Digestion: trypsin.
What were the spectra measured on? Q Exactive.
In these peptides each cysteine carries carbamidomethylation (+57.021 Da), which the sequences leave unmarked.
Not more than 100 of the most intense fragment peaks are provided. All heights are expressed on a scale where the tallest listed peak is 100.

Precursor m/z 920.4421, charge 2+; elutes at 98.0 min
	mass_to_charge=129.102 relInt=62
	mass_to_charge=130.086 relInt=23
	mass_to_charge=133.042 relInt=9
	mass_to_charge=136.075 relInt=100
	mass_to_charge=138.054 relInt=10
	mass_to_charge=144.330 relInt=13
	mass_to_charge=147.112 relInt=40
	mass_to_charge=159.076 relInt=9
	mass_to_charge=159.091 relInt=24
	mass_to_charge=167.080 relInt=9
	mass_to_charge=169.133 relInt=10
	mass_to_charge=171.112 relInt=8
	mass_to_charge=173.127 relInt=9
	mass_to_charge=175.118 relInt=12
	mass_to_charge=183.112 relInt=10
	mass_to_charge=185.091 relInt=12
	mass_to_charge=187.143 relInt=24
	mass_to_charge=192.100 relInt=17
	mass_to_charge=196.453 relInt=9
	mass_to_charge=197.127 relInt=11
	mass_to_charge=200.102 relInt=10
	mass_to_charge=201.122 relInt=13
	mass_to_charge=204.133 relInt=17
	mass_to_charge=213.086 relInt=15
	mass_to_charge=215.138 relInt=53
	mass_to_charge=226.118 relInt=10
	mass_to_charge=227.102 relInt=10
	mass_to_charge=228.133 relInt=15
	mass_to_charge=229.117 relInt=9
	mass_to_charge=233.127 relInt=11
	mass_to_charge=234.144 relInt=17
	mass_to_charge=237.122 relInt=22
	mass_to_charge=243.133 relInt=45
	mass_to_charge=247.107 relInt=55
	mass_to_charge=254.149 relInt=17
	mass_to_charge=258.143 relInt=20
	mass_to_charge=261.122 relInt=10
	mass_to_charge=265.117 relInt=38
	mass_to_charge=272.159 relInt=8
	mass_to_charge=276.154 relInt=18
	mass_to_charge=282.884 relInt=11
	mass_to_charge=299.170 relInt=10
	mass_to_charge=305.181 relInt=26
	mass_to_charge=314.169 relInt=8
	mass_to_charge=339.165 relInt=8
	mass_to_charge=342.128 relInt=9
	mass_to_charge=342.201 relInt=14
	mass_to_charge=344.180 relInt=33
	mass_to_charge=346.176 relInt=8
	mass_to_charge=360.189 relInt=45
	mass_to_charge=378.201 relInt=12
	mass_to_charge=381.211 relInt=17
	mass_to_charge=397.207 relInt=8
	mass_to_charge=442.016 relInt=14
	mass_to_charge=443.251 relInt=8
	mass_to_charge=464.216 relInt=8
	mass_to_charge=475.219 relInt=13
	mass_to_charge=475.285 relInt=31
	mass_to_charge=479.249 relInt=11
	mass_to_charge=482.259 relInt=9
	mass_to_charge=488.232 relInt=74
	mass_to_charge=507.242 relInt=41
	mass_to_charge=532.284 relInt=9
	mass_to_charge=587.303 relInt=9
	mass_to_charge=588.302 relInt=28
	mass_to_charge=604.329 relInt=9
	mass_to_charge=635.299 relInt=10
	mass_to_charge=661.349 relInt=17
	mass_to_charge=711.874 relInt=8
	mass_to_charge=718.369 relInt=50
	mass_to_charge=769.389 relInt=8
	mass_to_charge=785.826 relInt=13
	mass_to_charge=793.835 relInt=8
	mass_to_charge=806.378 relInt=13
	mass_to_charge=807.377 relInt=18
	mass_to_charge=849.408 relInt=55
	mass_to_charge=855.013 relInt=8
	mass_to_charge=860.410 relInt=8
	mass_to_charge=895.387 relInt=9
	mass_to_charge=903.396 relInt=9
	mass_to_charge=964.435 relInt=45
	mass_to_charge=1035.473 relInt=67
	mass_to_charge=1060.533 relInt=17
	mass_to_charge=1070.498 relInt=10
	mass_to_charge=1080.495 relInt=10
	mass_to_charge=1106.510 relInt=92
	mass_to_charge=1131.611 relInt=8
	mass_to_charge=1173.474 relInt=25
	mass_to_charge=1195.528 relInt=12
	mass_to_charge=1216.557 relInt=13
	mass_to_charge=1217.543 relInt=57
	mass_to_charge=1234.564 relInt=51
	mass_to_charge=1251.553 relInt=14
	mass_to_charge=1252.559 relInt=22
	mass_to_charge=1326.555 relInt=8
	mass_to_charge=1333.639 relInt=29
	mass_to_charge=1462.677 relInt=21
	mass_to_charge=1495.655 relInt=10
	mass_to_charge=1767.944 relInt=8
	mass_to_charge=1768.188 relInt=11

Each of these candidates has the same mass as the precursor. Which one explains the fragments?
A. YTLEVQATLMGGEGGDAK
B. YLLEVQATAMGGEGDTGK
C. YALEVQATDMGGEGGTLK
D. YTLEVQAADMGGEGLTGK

(D)
Match counts for b and y ions: 9 for A, 3 for B, 7 for C and 17 for D.

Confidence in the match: 99%
Interpreted peaks: 147.112 is y1, 204.133 is y2, 305.181 is y3, 475.285 is y5, 604.329 is y6, 661.349 is y7, 718.369 is y8, 849.408 is y9, 964.435 is y10, 1035.473 is y11, 1106.510 is y12, 1234.564 is y13, 1333.639 is y14, 1462.677 is y15, 265.117 is b2, 378.201 is b3, 507.242 is b4, 129.102 is y1-18, 130.086 is y1-17, 587.303 is y6-17, 1216.557 is y13-18, 1217.543 is y13-17, 247.107 is b2-18, 360.189 is b3-18, 588.302 is b5-18, 237.122 is a2, 479.249 is a4, 159.076 is internal TG, 171.112 is internal GL, 187.143 is internal TL-28, 197.127 is internal TL-18, 200.102 is internal QA, 201.122 is internal EV-28, 215.138 is internal TL, 228.133 is internal VQ, 229.117 is internal EV, 243.133 is internal LE, 254.149 is internal GLT-18, 272.159 is internal GLT, 299.170 is internal VQA, 342.201 is internal LEV, 344.180 is internal TLE, 443.251 is internal TLEV, 136.075 is imm(Y)